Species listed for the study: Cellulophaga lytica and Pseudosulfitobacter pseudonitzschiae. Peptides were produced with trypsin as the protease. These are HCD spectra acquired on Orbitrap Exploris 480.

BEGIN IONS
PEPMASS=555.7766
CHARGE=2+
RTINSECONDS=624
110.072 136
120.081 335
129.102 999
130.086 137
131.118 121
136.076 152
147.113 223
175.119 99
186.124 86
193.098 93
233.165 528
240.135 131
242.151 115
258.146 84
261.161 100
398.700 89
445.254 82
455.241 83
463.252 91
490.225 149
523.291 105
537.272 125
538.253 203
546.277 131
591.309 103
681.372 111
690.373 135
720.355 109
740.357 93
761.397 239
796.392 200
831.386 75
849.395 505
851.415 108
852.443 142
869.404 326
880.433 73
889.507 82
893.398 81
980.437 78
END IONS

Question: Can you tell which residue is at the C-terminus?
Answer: Lysine, K.

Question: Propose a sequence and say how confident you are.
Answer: LQENYTNTK
Match confidence: 99%

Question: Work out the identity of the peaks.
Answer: 129.102 -> y1-H2O; 130.086 -> y1-NH3; 136.076 -> Y immonium; 147.113 -> y1; 242.151 -> b2; 463.252 -> y4; 490.225 -> y8-H2O(2+); 740.357 -> y6; 869.404 -> y7; 980.437 -> y8-NH3